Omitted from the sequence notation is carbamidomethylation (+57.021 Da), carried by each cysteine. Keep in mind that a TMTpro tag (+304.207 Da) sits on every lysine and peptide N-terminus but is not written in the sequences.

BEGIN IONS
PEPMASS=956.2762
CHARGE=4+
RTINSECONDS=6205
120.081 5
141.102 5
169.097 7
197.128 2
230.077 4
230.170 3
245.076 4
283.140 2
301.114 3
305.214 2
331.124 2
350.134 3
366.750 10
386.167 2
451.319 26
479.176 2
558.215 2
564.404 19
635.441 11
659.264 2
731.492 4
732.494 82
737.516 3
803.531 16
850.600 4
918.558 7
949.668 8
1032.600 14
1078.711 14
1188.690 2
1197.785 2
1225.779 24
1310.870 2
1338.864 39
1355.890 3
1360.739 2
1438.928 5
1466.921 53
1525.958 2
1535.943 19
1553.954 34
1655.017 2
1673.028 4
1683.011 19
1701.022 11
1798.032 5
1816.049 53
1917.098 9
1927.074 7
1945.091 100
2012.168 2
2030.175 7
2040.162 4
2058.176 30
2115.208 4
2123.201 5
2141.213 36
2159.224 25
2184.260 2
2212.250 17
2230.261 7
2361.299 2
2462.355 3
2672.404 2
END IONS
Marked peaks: {"451.319": "y1 +K", "564.404": "y2 +L", "635.441": "y3 +A", "732.494": "y4 +P", "366.750": "y4++", "803.531": "y5 +A", "918.558": "y6 +D", "1032.600": "y7 +N", "1188.690": "y9 +GV", "1360.739": "y11 +GD", "737.516": "b1 +K", "850.600": "b2 +I", "949.668": "b3 +V", "1078.711": "b4 +E", "1225.779": "b5 +F", "1338.864": "b6 +L", "1466.921": "b7 +Q", "1553.954": "b8 +S", "1701.022": "b9 +F", "1816.049": "b10 +D", "1945.091": "b11 +E", "2058.176": "b12 +I", "2159.224": "b13 +T", "2230.261": "b14 +A", "2361.299": "b15 +M", "2462.355": "b16 +T", "1535.943": "b8-H2O", "1683.011": "b9-H2O", "1798.032": "b10-H2O", "1927.074": "b11-H2O", "2040.162": "b12-H2O", "2141.213": "b13-H2O", "2212.250": "b14-H2O", "1197.785": "a5", "1310.870": "a6", "1438.928": "a7", "1525.958": "a8", "1673.028": "a9", "1917.098": "a11", "2030.175": "a12", "141.102": "int. AP-CO", "169.097": "int. AP", "230.077": "int. ND", "245.076": "int. DE", "301.114": "int. NDA", "331.124": "int. TGDG", "350.134": "int. SFD", "386.167": "int. DGVN", "479.176": "int. SFDE", "120.081": "immonium F", "305.214": "intact tag"}
Candidate sequences:
#1 KIVEFLQSFDEITAMTGDGVNDAPALK, probability 0.99
PTMs: only the fixed ones; Elemental formula: C153[13C]21H280N34[15N]6O52S; Theoretical neutral mass: 3821.0743 Da; Precursor error: +0.4 ppm; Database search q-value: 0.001; Precursor neutral mass: 3821.076 Da; Specificity: one end was not made by the enzyme; Order not fixed by the main ion series: G17-D18, G19-V20

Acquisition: Species of origin: Rattus norvegicus. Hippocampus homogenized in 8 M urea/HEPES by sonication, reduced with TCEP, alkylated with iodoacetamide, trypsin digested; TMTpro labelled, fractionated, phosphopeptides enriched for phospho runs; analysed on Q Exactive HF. Proteins were proteolysed with trypsin. The mass spectrometer used for acquisition was Q Exactive HF.